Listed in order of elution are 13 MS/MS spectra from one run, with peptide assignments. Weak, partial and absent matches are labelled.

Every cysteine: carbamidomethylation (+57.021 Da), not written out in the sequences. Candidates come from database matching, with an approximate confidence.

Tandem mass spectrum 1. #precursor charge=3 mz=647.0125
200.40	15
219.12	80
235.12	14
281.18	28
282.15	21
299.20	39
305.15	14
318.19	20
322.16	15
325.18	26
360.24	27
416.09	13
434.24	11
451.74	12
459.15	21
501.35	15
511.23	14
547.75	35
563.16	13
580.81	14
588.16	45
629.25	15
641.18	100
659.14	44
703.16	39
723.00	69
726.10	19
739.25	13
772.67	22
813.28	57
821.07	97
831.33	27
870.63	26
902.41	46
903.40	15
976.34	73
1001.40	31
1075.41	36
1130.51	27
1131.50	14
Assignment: QAVPVKWEVAKDEHFR
Estimated confidence: very strong, 99%
PTMs: none | Chemical formula: C89H135N25O24
What each peak is: b3-H2O (281.18), b3 (299.20), y2-NH3 (305.15), y2 (322.16), y6++ (416.09), y7++ (451.74), y3 (459.15), y8++ (501.35), y13+++ (547.75), y14+++ (580.81), y4 (588.16), precursor-H2O+++ (641.18), y10++ (659.14), y5 (703.16), y11++ (723.00), y12++ (772.67), y6-H2O (813.28), y13++ (821.07), y6 (831.33), y14++ (870.63), y7 (902.41), y7 M+1 (903.40), y8 (1001.40), y9 (1130.51), y9 M+1 (1131.50)

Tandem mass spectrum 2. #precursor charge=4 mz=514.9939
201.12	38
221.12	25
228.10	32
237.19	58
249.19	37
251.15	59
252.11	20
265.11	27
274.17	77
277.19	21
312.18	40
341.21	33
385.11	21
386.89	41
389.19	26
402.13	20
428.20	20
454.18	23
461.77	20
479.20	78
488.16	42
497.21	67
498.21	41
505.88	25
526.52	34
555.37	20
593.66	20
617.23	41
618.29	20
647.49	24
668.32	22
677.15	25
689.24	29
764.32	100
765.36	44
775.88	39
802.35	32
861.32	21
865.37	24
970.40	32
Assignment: MFDIEEAHNPAIYHVDR
Estimated confidence: very strong, 99%
PTMs: none | Chemical formula: C91H133N25O28S
What each peak is: a2 (251.15), y3 (389.19), y4 (526.52), y14+++ (555.37), y15+++ (593.66), y5 (689.24), y13++ (775.88), y6 (802.35), y8 (970.40)

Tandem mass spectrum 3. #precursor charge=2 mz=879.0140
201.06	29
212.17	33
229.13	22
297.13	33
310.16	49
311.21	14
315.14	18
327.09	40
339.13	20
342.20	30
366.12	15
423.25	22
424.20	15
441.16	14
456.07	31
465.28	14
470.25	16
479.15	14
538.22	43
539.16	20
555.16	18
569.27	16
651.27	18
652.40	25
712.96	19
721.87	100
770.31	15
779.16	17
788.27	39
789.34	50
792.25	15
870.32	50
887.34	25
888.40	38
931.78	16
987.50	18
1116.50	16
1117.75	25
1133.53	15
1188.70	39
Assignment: KPMLVAADIYRPAAIK
Estimated confidence: strong, 90%
PTMs: none | Chemical formula: C81H137N21O20S
What each peak is: b3-H2O (339.13), b4 (470.25), b5 (569.27), precursor-H2O++ (870.32), y8 (931.78), y10 (1117.75), y11 (1188.70)

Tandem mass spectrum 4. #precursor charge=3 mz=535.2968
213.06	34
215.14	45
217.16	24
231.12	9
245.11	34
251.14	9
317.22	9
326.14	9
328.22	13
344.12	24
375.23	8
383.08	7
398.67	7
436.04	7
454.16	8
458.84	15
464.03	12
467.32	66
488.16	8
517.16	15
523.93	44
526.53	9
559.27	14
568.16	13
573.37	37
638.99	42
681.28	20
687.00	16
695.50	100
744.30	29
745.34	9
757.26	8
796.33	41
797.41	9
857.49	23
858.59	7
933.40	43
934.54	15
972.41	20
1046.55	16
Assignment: TILMVIHDLNHAAR
Estimated confidence: very strong, 99%
PTMs: none | Chemical formula: C70H118N22O19S
What each peak is: b2 (215.14), y3 (317.22), b3 (328.22), y7++ (398.67), y4-H2O (436.04), y4 (454.16), y12+++ (464.03), y8++ (467.32), y9++ (523.93), y5 (568.16), y10++ (573.37), y11++ (638.99), y6 (681.28), y12++ (695.50), y7 (796.33), y7 M+1 (797.41), y8 (933.40), y8 M+1 (934.54), y9 (1046.55)

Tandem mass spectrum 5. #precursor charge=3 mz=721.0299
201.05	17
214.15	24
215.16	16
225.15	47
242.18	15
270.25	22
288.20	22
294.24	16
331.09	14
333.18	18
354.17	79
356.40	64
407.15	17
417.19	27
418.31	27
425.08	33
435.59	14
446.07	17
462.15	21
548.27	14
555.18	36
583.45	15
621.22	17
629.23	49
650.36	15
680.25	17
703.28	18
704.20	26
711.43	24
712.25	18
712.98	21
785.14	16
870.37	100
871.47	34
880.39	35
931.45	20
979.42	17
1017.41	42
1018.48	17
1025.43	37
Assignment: AAASPTAHDVYLFHEGSLFK
Estimated confidence: strong, 90%
PTMs: none | Chemical formula: C100H145N25O29
What each peak is: b3 (214.15), y2 (294.24), b8++ (354.17), y3 (407.15), y14+++ (555.18), y16+++ or y10++ (621.22), y17+++ (650.36), y6 (680.25), y16++ (931.45)

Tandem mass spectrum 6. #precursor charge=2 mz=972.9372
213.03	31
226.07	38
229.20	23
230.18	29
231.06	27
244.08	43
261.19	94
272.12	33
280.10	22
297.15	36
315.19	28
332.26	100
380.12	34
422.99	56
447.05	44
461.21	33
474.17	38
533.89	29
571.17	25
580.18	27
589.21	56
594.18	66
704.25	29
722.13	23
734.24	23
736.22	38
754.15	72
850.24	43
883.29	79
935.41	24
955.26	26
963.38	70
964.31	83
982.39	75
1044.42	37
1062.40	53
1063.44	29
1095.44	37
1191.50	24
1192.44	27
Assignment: KTEDDFNIVECFDANK
Estimated confidence: very strong, 99%
PTMs: only the fixed ones | Chemical formula: C83H125N21O31S
What each peak is: b2-NH3 (213.03), b2 (230.18), y2 (261.19), y3-NH3 (315.19), y3 (332.26), y4 (447.05), b4 (474.17), b5-H2O (571.17), b5 (589.21), y5 (594.18), b6 (736.22), y6 (754.15), b7 (850.24), y7 (883.29), a8 (935.41), b8 (963.38), y8 (982.39), b9-H2O (1044.42), b9 (1062.40), b9 M+1 (1063.44), y9 (1095.44), b10 (1191.50), y10-NH3 (1192.44)

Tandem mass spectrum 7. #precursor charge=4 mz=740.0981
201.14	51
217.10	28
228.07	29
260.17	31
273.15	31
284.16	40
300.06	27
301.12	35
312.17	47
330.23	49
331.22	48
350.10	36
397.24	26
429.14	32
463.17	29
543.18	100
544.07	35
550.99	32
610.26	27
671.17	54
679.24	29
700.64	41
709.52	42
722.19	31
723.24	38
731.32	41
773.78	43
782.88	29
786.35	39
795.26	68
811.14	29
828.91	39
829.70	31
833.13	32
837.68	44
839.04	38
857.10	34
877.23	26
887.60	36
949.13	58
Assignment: AYNHDMHDSLVTEYETVYETLDALK
Estimated confidence: strong, 90%
PTMs: none | Chemical formula: C130H193N31O46S
What each peak is: b2-H2O (217.10), y2 (260.17), b5++ (301.12), y12++ (723.24), b14++ (839.04), y15++ (887.60)

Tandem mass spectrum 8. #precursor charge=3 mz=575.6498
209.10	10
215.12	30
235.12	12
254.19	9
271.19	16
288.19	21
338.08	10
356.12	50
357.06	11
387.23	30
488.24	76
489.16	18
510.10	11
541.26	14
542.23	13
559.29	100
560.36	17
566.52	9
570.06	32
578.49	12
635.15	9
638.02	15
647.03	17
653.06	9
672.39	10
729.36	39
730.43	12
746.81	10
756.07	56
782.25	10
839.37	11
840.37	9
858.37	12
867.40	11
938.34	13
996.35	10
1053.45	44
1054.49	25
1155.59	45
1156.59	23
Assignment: DVFAHPTVEGLATVIR
Estimated confidence: very strong, 99%
PTMs: none | Chemical formula: C78H125N21O23
What each peak is: b2 (215.12), y2-NH3 or y5-H2O++ (271.19), y2 (288.19), y3 (387.23), y4 (488.24), y4 M+1 (489.16), y5-H2O (541.26), y5 (559.29), y5 M+1 (560.36), y11++ (578.49), y12-H2O++ (638.02), y12++ (647.03), y6 (672.39), y7 (729.36), y7 M+1 (730.43), y14-H2O++ (746.81), y14++ (756.07), y8 (858.37), b8 (867.40), b9 (996.35), b10 (1053.45), b10 M+1 (1054.49), y11 (1155.59), y11 M+1 (1156.59)

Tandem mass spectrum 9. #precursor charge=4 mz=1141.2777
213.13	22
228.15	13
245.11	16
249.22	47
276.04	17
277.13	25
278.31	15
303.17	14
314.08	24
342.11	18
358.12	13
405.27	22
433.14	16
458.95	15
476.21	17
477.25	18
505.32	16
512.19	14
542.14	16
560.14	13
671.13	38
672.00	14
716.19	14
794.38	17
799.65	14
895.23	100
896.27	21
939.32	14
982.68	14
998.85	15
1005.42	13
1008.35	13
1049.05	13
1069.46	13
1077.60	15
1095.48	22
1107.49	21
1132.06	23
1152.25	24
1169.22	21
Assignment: VLEAM[Oxidation]GVDYIDESEVLTPADEEFHLNKNEYTVPFVCGCR
Estimated confidence: weak, 60%
What each peak is: b2 (213.13), a3 (314.08), b3 (342.11), b5-H2O (542.14), b5 (560.14), b7 (716.19), y7 (895.23), y7 M+1 (896.27), y9 (1095.48), b10 (1107.49)

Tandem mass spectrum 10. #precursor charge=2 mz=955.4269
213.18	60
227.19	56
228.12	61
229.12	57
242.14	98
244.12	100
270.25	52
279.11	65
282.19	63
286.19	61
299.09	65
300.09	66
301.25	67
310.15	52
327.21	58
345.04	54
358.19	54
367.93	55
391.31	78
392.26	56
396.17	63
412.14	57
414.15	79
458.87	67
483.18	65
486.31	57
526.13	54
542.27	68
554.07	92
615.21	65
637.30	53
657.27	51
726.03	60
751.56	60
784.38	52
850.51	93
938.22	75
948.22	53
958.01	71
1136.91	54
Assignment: NEM[Oxidation]MDTITQYIFEMK
Estimated confidence: weak, 50%
Alternatives: NEMM[Oxidation]DTITQYIFEMK, very weak, 35%
These differ only in where the modification sits.
What each peak is, taking the likeliest candidate: b2 (244.12), y4 (554.07), b5 or y10++ (637.30)

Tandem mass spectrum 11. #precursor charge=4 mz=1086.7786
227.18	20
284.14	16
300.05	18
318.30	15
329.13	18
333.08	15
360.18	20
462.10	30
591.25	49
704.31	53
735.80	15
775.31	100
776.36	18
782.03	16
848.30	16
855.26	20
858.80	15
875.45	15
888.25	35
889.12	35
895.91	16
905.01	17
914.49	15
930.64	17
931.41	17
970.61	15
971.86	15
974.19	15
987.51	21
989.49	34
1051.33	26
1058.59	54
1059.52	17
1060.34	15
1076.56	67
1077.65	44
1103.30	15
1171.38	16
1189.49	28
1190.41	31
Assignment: TTDVTGIIHLPEGVEM[Oxidation]VMPGDNTEM[Oxidation]NVELISTIAIEEGTR
Estimated confidence: weak, 50%
Alternatives: TTDVTGIIHLPEGVEM[Oxidation]VM[Oxidation]PGDNTEMNVELISTIAIEEGTR, very weak, 30%; TTDVTGIIHLPEGVEMVM[Oxidation]PGDNTEM[Oxidation]NVELISTIAIEEGTR, very weak, 10%
These differ only in where the modification sits.
What each peak is, taking the likeliest candidate: b3-H2O (300.05), b3 (318.30), y3 (333.08), y4 (462.10), y5 (591.25), y6 (704.31), y7 (775.31), y7 M+1 (776.36), b15++ (782.03), b16++ (855.26), y8 (888.25), b17++ (905.01), b18++ (970.61), y9 (989.49), b10 (1051.33), y10 (1076.56), y10 M+1 (1077.65), y11 (1189.49)

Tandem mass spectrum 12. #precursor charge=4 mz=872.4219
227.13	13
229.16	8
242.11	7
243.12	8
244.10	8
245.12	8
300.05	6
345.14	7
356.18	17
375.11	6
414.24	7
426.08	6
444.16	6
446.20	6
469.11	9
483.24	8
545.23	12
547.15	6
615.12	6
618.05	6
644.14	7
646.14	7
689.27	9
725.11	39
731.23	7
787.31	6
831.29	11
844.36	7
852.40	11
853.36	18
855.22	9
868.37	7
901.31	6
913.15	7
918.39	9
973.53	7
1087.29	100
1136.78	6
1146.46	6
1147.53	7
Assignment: DAINMVEAGADEVPEEIMLEAIMFGHEEIKR
Estimated confidence: strong, 90%
PTMs: none | Chemical formula: C150H240N38O51S3
What each peak is: b3 (300.05), b4 (414.24), y4 or b5 (545.23), b6 (644.14), y18+++ (725.11), b8 (844.36), y14++ (852.40), y7 (868.37), b9 (901.31), y16++ (973.53), b11 (1087.29), y9 (1146.46)

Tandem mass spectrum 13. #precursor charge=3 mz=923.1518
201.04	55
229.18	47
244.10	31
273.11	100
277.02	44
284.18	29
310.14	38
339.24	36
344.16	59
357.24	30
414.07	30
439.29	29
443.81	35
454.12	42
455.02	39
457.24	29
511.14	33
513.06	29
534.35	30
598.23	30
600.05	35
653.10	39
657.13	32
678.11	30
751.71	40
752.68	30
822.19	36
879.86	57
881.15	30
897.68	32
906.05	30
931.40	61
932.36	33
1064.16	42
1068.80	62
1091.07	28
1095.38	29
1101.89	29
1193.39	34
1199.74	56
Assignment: MPPSSNAFVPSVAGLIMGGHVVMDLLK
Estimated confidence: weak, 60%
What each peak is: a2 (201.04), b2 (229.18), y15-H2O+++ or y15-NH3+++ (513.06), y12++ (657.13), y26+++ (879.86), b9 (931.40), b9 M+1 (932.36), y10 (1068.80), y11 (1199.74)

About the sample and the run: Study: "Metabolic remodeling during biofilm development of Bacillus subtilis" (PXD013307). Species: Bacillus subtilis subsp. subtilis NCIB 3610 = ATCC 6051 = DSM 10. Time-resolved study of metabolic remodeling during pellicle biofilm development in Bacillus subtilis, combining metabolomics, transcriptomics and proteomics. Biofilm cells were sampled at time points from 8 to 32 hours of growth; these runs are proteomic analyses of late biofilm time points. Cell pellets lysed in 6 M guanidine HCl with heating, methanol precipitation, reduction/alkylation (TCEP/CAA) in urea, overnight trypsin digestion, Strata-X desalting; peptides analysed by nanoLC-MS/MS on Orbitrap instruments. Protein digestion was performed with trypsin. Fragmented by HCD. Fragment masses are of low resolution, good to about 0.5 m/z.